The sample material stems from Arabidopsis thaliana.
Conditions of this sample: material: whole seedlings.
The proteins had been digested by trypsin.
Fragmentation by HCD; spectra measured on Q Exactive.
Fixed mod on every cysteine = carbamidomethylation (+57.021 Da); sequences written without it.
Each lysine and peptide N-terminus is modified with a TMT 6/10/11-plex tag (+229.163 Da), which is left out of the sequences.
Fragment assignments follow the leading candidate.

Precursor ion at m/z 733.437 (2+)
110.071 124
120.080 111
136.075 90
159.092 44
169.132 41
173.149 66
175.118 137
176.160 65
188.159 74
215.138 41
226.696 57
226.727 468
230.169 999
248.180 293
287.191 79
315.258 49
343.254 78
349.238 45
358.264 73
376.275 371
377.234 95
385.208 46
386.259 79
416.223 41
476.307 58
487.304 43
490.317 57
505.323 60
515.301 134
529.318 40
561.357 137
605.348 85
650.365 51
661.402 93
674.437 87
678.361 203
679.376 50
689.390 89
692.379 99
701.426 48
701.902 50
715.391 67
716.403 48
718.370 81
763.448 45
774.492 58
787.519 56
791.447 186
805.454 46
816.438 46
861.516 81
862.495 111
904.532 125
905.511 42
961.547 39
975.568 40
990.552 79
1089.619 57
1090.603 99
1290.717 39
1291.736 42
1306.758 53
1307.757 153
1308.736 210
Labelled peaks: 120.080 immonium F, 230.169 whole tag, 349.238 a1, 358.264 y1-H2O, 376.275 y1, 377.234 b1, 476.307 b2, 487.304 y2-H2O, 505.323 y2, 605.348 b3, 661.402 y4, 692.379 b4, 774.492 y5, 805.454 b5, 861.516 y6, 862.495 b6, 961.547 b7, 990.552 y7, 1089.619 y8, 1090.603 b8
Ranking: {"FVESLGVEK": "99%"}
Elemental formula: C62[13C]8H114N12[15N]2O19; Theoretical neutral mass: 1464.8594 Da; Bond coverage: 8 of 8; Precursor neutral mass: 1464.859 Da
Likely also present: GVEYLIANK, 2+, precursor 732.94. Ions: 386.259 b2, 490.317 y2, 515.301 b3, 561.357 y3, 674.437 y4, 678.361 b4, 787.519 y5, 791.447 b5, 904.532 b6, 975.568 b7